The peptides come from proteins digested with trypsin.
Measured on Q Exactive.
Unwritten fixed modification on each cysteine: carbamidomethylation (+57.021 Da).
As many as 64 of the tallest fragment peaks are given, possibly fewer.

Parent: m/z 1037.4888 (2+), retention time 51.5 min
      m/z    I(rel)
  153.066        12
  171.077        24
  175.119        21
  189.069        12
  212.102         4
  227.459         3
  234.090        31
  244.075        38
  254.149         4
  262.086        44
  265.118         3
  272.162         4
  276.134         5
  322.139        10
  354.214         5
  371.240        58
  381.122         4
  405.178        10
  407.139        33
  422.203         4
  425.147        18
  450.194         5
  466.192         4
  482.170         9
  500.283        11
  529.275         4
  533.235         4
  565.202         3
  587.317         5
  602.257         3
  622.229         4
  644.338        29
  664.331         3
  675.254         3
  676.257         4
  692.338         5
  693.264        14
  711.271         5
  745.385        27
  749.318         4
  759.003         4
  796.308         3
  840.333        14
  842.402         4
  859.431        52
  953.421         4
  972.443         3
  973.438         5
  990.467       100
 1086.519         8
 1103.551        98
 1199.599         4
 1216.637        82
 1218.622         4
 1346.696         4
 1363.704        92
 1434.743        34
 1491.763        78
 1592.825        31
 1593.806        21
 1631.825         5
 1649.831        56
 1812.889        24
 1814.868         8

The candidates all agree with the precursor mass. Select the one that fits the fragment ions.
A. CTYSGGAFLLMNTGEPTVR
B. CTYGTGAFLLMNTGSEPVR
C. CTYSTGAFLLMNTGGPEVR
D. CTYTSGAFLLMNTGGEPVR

The answer is B.

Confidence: very strong, 99%
Annotated peaks: 175.119: y1, 371.240: y3, 500.283: y4, 587.317: y5, 644.338: y6, 745.385: y7, 859.431: y8, 990.467: y9, 1103.551: y10, 1216.637: y11, 1363.704: y12, 1434.743: y13, 1491.763: y14, 1649.831: y16, 1812.889: y17, 262.086: b2, 425.147: b3, 482.170: b4, 711.271: b7, 354.214: y3-NH3, 842.402: y8-NH3, 973.438: y9-NH3, 1086.519: y10-NH3, 1199.599: y11-NH3, 1631.825: y16-H2O, 244.075: b2-H2O, 407.139: b3-H2O, 565.202: b5-H2O, 622.229: b6-H2O, 693.264: b7-H2O, 840.333: b8-H2O, 953.421: b9-H2O, 234.090: a2, 265.118: internal-TY, 276.134: internal-GAF, 322.139: internal-TYG